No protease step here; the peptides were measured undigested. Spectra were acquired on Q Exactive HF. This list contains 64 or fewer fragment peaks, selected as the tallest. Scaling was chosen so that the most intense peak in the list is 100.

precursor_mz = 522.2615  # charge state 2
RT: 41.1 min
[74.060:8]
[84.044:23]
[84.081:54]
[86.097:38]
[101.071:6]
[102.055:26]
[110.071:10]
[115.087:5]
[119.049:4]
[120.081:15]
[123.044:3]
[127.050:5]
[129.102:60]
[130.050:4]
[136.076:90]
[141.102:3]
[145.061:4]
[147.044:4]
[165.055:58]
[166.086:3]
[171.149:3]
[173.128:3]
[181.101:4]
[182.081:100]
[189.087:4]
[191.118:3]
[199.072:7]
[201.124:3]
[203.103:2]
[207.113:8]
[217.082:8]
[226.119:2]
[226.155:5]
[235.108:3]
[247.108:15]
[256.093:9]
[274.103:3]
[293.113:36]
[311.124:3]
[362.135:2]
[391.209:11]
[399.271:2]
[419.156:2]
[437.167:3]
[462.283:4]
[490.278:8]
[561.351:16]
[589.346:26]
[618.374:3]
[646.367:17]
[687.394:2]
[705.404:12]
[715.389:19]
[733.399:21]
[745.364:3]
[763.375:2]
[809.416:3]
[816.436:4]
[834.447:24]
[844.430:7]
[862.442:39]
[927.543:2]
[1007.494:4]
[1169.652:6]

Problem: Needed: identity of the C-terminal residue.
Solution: Tyrosine, written Y.

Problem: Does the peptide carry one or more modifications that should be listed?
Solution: None to report.

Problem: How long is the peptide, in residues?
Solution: A total of 9 residues.

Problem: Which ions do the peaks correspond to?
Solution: 182.08 [y1 +Y], 311.12 [y2 +E], 809.42 [y7], 235.11 [b2 +YA], 391.21 [b3 +R], 490.28 [b4 +V], 589.35 [b5 +V], 646.37 [b6 +G], 733.40 [b7 +S], 862.44 [b8 +E], 293.11 [y2-H2O], 437.17 [y4-H2O], 715.39 [b7-H2O], 844.43 [b8-H2O], 207.11 [a2], 462.28 [a4], 561.35 [a5], 618.37 [a6], 705.40 [a7], 834.45 [a8], 127.05 [internal GS-H2O], 145.06 [internal GS], 189.09 [internal SE-CO], 199.07 [internal SE-H2O], 217.08 [internal SE], 256.09 [internal GSE-H2O], 274.10 [internal GSE], 84.04 [imm. E-H2O], 102.06 [imm. E], 136.08 [imm. Y]

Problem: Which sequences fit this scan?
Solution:
* YARVVGSEY, near certain

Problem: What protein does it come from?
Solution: MAU2 chromatid cohesion factor homolog (MAU2, Q9Y6X3, Homo sapiens), residues 174 to 182.

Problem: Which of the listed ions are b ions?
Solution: b2, b3, b4, b5, b6, b7 and b8.

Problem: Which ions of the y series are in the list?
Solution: y1, y2 and y7.